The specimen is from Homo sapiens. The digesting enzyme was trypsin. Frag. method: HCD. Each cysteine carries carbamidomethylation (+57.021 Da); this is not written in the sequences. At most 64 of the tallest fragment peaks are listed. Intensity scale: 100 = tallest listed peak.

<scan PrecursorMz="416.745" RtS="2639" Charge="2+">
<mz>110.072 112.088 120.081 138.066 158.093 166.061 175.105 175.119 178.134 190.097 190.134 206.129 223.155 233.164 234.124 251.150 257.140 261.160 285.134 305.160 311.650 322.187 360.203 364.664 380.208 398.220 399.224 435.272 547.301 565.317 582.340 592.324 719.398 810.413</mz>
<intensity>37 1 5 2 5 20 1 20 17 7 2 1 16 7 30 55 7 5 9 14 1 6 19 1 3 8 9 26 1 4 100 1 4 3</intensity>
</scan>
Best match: LHFIFR
Reliability: confident, 99%
Modified residues: none | Formula: C42H61N11O7 | Backbone bonds with an ion: 5 of 5 | Residues whose order the peaks leave open: none
Fragment annotation:
175.12: y1
322.19: y2
435.27: y3
582.34: y4
719.40: y5
360.20: y5²⁺
251.15: b2
398.22: b3
158.09: y1-NH3
305.16: y2-NH3
565.32: y4-NH3
380.21: b3-H2O
223.16: a2
233.16: FI-CO internal
257.14: HF-CO internal
261.16: FI internal
285.13: HF internal
110.07: imm. H
112.09: imm. R-NH3
120.08: imm. F